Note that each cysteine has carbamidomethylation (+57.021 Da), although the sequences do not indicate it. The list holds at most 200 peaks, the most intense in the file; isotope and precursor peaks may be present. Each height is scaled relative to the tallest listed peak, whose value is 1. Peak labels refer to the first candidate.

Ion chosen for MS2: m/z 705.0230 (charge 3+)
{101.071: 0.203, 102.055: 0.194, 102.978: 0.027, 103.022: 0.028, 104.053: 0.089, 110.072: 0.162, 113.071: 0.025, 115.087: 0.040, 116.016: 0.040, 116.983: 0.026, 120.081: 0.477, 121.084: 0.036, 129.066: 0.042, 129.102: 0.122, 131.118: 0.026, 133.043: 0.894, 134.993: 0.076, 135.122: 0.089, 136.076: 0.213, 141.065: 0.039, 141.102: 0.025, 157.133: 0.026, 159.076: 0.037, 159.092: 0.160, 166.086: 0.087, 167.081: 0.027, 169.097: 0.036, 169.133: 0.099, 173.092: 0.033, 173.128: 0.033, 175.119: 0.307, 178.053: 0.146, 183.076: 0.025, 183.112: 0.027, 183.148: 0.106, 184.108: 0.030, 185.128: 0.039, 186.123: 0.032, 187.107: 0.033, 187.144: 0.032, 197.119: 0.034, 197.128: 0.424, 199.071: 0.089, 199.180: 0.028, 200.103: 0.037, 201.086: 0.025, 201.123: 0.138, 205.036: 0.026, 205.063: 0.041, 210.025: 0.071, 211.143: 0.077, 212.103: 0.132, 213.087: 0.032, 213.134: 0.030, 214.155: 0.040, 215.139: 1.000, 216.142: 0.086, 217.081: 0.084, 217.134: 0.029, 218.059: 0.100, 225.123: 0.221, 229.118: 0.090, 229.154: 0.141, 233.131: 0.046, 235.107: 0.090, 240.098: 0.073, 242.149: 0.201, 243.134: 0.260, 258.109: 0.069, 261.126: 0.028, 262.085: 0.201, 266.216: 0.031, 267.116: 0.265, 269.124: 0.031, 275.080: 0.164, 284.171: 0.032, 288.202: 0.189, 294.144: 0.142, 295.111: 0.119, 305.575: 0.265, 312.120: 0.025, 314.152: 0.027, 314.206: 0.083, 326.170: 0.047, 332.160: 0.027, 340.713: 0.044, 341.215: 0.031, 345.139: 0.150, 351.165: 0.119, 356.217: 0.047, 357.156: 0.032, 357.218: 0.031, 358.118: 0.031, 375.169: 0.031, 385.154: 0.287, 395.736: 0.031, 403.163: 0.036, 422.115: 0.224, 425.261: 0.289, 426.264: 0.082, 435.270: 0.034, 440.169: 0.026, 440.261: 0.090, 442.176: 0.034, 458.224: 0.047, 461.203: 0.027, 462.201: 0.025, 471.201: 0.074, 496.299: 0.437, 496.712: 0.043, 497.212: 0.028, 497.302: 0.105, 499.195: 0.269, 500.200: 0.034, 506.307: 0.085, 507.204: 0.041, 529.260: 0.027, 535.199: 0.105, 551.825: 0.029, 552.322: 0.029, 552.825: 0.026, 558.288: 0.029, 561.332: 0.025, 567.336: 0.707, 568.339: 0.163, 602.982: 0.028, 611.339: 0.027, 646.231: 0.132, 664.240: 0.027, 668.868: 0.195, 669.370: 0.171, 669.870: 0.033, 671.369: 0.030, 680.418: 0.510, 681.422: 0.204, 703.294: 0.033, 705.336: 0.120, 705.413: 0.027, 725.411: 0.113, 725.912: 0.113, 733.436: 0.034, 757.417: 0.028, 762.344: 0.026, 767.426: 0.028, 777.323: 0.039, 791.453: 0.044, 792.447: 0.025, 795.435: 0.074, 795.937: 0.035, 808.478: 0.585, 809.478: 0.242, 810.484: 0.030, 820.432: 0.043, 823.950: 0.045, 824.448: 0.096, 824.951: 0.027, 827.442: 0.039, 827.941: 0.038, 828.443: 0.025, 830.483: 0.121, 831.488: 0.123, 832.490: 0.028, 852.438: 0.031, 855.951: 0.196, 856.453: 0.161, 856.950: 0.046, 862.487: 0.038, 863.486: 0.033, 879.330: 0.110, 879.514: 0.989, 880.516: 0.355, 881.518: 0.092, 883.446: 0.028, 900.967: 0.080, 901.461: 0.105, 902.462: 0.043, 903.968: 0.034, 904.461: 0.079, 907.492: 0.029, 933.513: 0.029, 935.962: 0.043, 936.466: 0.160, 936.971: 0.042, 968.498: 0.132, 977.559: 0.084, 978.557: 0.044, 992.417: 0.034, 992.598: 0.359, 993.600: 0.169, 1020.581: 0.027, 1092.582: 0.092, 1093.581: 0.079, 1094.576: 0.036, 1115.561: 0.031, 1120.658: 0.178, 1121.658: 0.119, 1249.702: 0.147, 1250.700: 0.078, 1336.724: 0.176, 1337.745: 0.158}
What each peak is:
y1: 175.119
y2: 288.202
y3: 425.261
y3^2: 213.134
y4: 496.299
y5: 567.336
y5^2: 284.171
y6: 680.418
y6^2: 340.713
y7: 808.478
y8: 879.514
y8^2: 440.261
y9: 992.598
y10: 1120.658
y11: 1249.702
y12: 1336.724
y12^2: 668.868
y13^2: 725.411
y15^2: 827.442
y16^2: 855.951
y17^2: 935.962
b2: 243.134
b3: 403.163
b6: 664.240
b7: 777.323
y7-NH3: 791.453
y8-NH3: 862.487
y15-CH4SO^2: 795.435
y16-CH4SO^2: 823.950
y17-CH4SO^2: 903.968
b2-H2O: 225.123
b3-H2O: 385.154
b4-H2O: 442.176
b5-H2O: 499.195
b6-H2O: 646.231
a1: 102.055
a2: 215.139
a3: 375.169
int. IA-CO: 157.133
int. IS-CO: 173.128
int. IS-H2O: 183.112
int. IA: 185.128
int. SE-H2O: 199.071
int. AQ: 200.103
int. IS: 201.123
int. GM(ox): 205.063
int. QI-CO: 214.155
int. SE: 217.081
int. CG: 218.059
int. M(ox)I-CO: 233.131
int. EQ-H2O: 240.098
int. QI: 242.149
int. EQ: 258.109
int. M(ox)I: 261.126
int. GGM(ox): 262.085
int. CGG: 275.080
int. SEQ: 345.139
int. CGGM(ox): 422.115
int. ISEQ: 458.224
Q immonium: 101.071
M immonium: 104.053
H immonium: 110.072
C(cam) immonium: 133.043
a2+i: 216.142
y6^2+i: 341.215
y3+i: 426.264
y4+i: 497.302
b5-H2O+i: 500.200
y5+i: 568.339
y12^2+i: 669.370
y12^2+2i: 669.870
y6+i: 681.422
y13^2+i: 725.912
y15-CH4SO^2+i: 795.937
y7+i: 809.478
y7+2i: 810.484
y15^2+i: 827.941
y15^2+2i: 828.443
y16^2+i: 856.453
y16^2+2i: 856.950
y8-NH3+i: 863.486
y8+i: 880.516
y8+2i: 881.518
y9+i: 993.600
y10+i: 1121.658
y11+i: 1250.700
Candidates, best first:
1) ELCGGM(ox)ISEQIAQLAAHLR: high, 99%
Chemical formula: C88H149N27O29S2; Monoisotopic mass: 2112.0456 Da; Error: +0.7 ppm; Cleavages seen: 16 of 18; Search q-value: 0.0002; Species: Mus musculus; Observed mass: 2112.047 Da; Order not shown by the fragments: E1-L2, G5-M6

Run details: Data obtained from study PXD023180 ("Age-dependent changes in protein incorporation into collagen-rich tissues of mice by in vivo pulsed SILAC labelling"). The biological material was derived from Mus musculus. Sample details: treatment: pulsed SILAC heavy lysine diet. Cleavage enzyme: trypsin. Fragmented using HCD.